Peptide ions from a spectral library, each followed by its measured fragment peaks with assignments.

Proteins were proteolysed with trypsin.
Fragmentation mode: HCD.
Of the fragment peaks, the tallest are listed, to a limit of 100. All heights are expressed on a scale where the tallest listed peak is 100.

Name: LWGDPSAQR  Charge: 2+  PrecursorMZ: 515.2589
• mz:84.080 int:9
• mz:86.096 int:52 = imm. L/I
• mz:92.803 int:4
• mz:101.070 int:4 = imm. Q
• mz:102.055 int:5
• mz:103.690 int:4
• mz:106.822 int:4
• mz:110.071 int:10
• mz:118.599 int:4
• mz:129.102 int:22
• mz:130.066 int:6
• mz:130.086 int:8
• mz:131.080 int:4
• mz:136.075 int:27
• mz:141.102 int:29
• mz:143.118 int:6
• mz:147.112 int:16
• mz:148.551 int:4
• mz:159.091 int:13 = imm. W
• mz:170.058 int:5
• mz:171.149 int:8
• mz:173.128 int:13
• mz:175.118 int:17 = y1
• mz:178.247 int:6
• mz:178.261 int:7
• mz:183.623 int:4
• mz:185.164 int:40
• mz:187.087 int:9
• mz:187.143 int:12
• mz:197.127 int:6
• mz:199.180 int:5
• mz:201.123 int:9
• mz:213.159 int:13
• mz:225.095 int:5
• mz:244.162 int:4
• mz:249.158 int:5
• mz:270.181 int:8
• mz:272.175 int:28 = a2
• mz:273.134 int:5
• mz:286.150 int:7 = y2-17
• mz:300.170 int:19 = b2
• mz:301.130 int:18
• mz:303.174 int:5 = y2
• mz:308.403 int:4
• mz:342.005 int:4
• mz:342.112 int:5
• mz:359.135 int:6 = int WGD
• mz:370.155 int:4
• mz:371.707 int:4
• mz:386.194 int:6
• mz:400.190 int:5
• mz:402.174 int:4
• mz:416.262 int:28
• mz:426.722 int:5
• mz:450.206 int:8 = y8-17^2
• mz:461.242 int:5 = y4
• mz:462.225 int:6
• mz:499.258 int:5
• mz:501.023 int:7
• mz:501.246 int:5
• mz:505.789 int:6
• mz:531.288 int:57
• mz:533.258 int:10
• mz:541.285 int:5
• mz:551.293 int:7
• mz:558.299 int:100 = y5
• mz:630.358 int:61
• mz:645.301 int:5
• mz:648.280 int:9
• mz:665.341 int:7
• mz:673.337 int:9 = y6
• mz:698.331 int:9
• mz:716.339 int:8
• mz:729.425 int:14
• mz:730.348 int:66 = y7
• mz:742.413 int:8
• mz:781.360 int:7
• mz:799.374 int:21
• mz:817.383 int:8
• mz:818.388 int:71
• mz:898.441 int:8
• mz:916.428 int:11 = y8
• mz:931.480 int:12
• mz:1032.307 int:5
Assignment confidence: 99%

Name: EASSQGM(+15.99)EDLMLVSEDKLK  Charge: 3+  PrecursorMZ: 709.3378
• mz:113.328 int:9
• mz:114.015 int:10
• mz:120.080 int:26
• mz:129.102 int:39 = y1-18
• mz:130.086 int:19 = y1-17
• mz:136.076 int:28
• mz:139.382 int:12
• mz:140.252 int:10
• mz:147.112 int:23 = y1
• mz:155.080 int:23
• mz:156.140 int:12
• mz:167.979 int:11
• mz:168.998 int:13
• mz:173.092 int:31 = a2
• mz:175.118 int:21
• mz:178.246 int:26
• mz:178.264 int:29
• mz:183.076 int:26 = b2-18
• mz:183.149 int:25
• mz:185.091 int:13
• mz:201.088 int:24 = b2
• mz:201.122 int:44
• mz:203.120 int:48
• mz:211.144 int:21
• mz:216.098 int:15
• mz:229.119 int:20
• mz:234.145 int:41
• mz:236.470 int:14
• mz:244.131 int:16
• mz:244.166 int:31
• mz:260.198 int:20 = y2
• mz:270.108 int:37 = b3-18
• mz:300.153 int:18
• mz:335.191 int:20
• mz:339.130 int:18
• mz:388.290 int:18 = y3
• mz:444.282 int:15
• mz:487.252 int:16
• mz:495.296 int:27
• mz:504.305 int:19
• mz:512.565 int:14
• mz:522.240 int:16
• mz:560.165 int:16
• mz:560.272 int:36
• mz:604.282 int:30
• mz:672.354 int:22
• mz:691.344 int:24
• mz:692.332 int:17
• mz:701.360 int:40 = y12-18^2
• mz:719.393 int:100 = y6
• mz:738.449 int:72
• mz:744.441 int:18
• mz:745.440 int:33
• mz:780.451 int:29
• mz:780.904 int:26
• mz:782.511 int:81
• mz:812.404 int:76 = y14^2
• mz:818.462 int:78 = y7
• mz:858.525 int:27
• mz:867.920 int:29 = y15-17^2
• mz:868.425 int:39 = y15-17^2 isotope
• mz:876.928 int:35
• mz:893.491 int:18
• mz:895.588 int:25
• mz:897.443 int:21
• mz:905.468 int:26
• mz:919.946 int:23 = y16^2
• mz:931.541 int:65 = y8
• mz:959.567 int:33
• mz:963.466 int:29 = y17^2
• mz:982.458 int:44
• mz:1046.603 int:40
• mz:1062.581 int:24 = y9
• mz:1063.569 int:25
• mz:1117.642 int:40
• mz:1140.599 int:18
• mz:1186.725 int:26
• mz:1187.699 int:35
• mz:1188.687 int:49
Assignment confidence: 90%
Not ruled out: EASSQGMEDLM(+15.99)LVSEDKLK (confidence 5%)

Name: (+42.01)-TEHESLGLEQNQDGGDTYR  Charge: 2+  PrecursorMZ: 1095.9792
• mz:110.071 int:21 = imm. H
• mz:122.021 int:17
• mz:137.977 int:14
• mz:178.260 int:48
• mz:291.337 int:23
• mz:355.308 int:20
• mz:410.166 int:76 = b3
• mz:438.194 int:23
• mz:439.229 int:31 = y3
• mz:539.210 int:86 = b4
• mz:608.233 int:32 = b5-18
• mz:626.244 int:46 = b5
• mz:668.300 int:70 = y6
• mz:721.314 int:40 = b6-18
• mz:721.648 int:19
• mz:796.346 int:37 = b7
• mz:918.280 int:29
• mz:955.202 int:26
• mz:996.463 int:31
• mz:1078.482 int:28
• mz:1086.969 int:24 = parent-18^2
• mz:1153.466 int:31
• mz:1154.509 int:22
• mz:1282.531 int:36 = y11
• mz:1283.508 int:26
• mz:1452.624 int:100 = y13
• mz:1565.715 int:29 = y14
• mz:1652.776 int:51
• mz:1653.748 int:44
• mz:1782.792 int:32
Assignment confidence: 99%

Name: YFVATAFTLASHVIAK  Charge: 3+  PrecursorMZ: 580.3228
• mz:120.080 int:22 = imm. F
• mz:129.101 int:4 = y1-18
• mz:136.074 int:60 = imm. Y
• mz:136.099 int:3
• mz:143.117 int:6 = int VA-28
• mz:145.096 int:2 = int AT-28
• mz:147.111 int:6 = y1
• mz:155.081 int:4 = int AT-18
• mz:171.112 int:7 = int VA
• mz:173.091 int:6 = int AT
• mz:178.264 int:8
• mz:185.129 int:3 = int LA
• mz:217.135 int:2
• mz:218.149 int:12 = y2
• mz:219.148 int:9
• mz:226.118 int:10
• mz:245.127 int:2
• mz:247.142 int:7
• mz:249.122 int:3 = int FT
• mz:254.152 int:5 = int VAT-18
• mz:272.160 int:7 = int VAT
• mz:274.187 int:14
• mz:283.144 int:100 = a2
• mz:283.215 int:4
• mz:285.146 int:3
• mz:296.137 int:2 = int ASH
• mz:302.146 int:2
• mz:311.139 int:48 = b2
• mz:320.156 int:5
• mz:325.187 int:7
• mz:326.185 int:3
• mz:331.235 int:7 = y3
• mz:343.199 int:3 = int VATA
• mz:363.208 int:6
• mz:391.203 int:3
• mz:395.203 int:4 = int ASHV
• mz:401.219 int:3
• mz:410.206 int:7 = b3
• mz:419.762 int:3 = y8^2
• mz:420.261 int:3
• mz:430.305 int:4 = y4
• mz:459.254 int:3
• mz:462.261 int:2
• mz:470.285 int:5 = y9^2
• mz:472.264 int:3
• mz:474.234 int:3
• mz:480.309 int:2
• mz:490.262 int:2
• mz:492.236 int:3
• mz:502.297 int:4
• mz:508.286 int:7
• mz:510.265 int:3
• mz:534.822 int:4 = y10-18^2
• mz:543.821 int:9 = y10^2
• mz:567.371 int:6 = y5
• mz:573.297 int:4
• mz:587.315 int:3
• mz:609.343 int:4
• mz:615.381 int:4
• mz:620.868 int:4
• mz:621.358 int:4 = y12-17^2
• mz:627.361 int:3
• mz:629.868 int:9 = y12^2
• mz:630.367 int:13 = y12^2 isotope
• mz:654.395 int:19 = y6
• mz:656.375 int:6 = y13-18^2
• mz:657.361 int:3
• mz:660.312 int:4
• mz:665.381 int:19 = y13^2
• mz:686.409 int:7
• mz:692.413 int:3
• mz:702.362 int:3
• mz:705.922 int:4
• mz:706.408 int:5 = y14-17^2
• mz:714.918 int:11 = y14^2
• mz:715.418 int:12 = y14^2 isotope
• mz:725.433 int:34 = y7
• mz:745.353 int:7
• mz:756.402 int:3
• mz:757.425 int:3
• mz:759.349 int:5
• mz:809.414 int:3
• mz:838.516 int:27 = y8
• mz:840.510 int:3
• mz:844.883 int:3
• mz:921.575 int:3
• mz:928.490 int:3
• mz:939.565 int:37 = y9
• mz:999.518 int:3
• mz:1086.633 int:22 = y10
• mz:1112.653 int:5
• mz:1113.569 int:4
• mz:1157.660 int:8 = y11
• mz:1159.639 int:3
• mz:1211.682 int:3
• mz:1212.724 int:2
• mz:1258.707 int:5 = y12
• mz:1259.684 int:5
• mz:1329.776 int:3
• mz:1330.803 int:3
Assignment confidence: 99%